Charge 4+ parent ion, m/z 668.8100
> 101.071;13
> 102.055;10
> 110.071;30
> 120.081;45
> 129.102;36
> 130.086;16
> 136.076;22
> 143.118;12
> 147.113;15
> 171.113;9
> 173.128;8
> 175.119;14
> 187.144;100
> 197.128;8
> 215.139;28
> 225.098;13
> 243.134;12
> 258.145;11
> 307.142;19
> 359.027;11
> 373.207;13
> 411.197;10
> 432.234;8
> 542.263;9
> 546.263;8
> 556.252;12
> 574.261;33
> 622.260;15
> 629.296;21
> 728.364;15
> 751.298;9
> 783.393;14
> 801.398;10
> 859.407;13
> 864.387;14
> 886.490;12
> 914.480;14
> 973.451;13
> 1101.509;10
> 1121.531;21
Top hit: HSSVYPTQ[+0.9840]EELEAVQNMVSHTER
P(correct): 70%
Other candidates: HSSVYPTQEELEAVQNMVSHTER at M+1 (20%)
The extra dalton could be deamidation or an isotope peak.
Protein: Interleukin enhancer-binding factor 3 (ILF3, Q12906) | Protein positions: 18-40
Annotation, assuming the first: 574.261 b5 | 110.071 imm(H) | 136.076 imm(Y) | 629.296 y5 | 728.364 y6 | 175.119 y1 | 973.451 y8 | 225.098 b2 | 859.407 y7 | 101.071 imm(Q) | 556.252 b5-H2O | 411.197 b4 | 1101.509 y9 | 102.055 imm(E) | 542.263 y4 | 546.263 a5

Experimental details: The sample was taken from Homo sapiens. Conditions of this sample: material: fibroblast cells; treatment: interleukin 1-beta; extract: nuclear protein fraction; method: data-dependent LC-MS/MS, Q Exactive, label-free. Proteins were cut into peptides with trypsin. For these spectra the fragmentation method was HCD.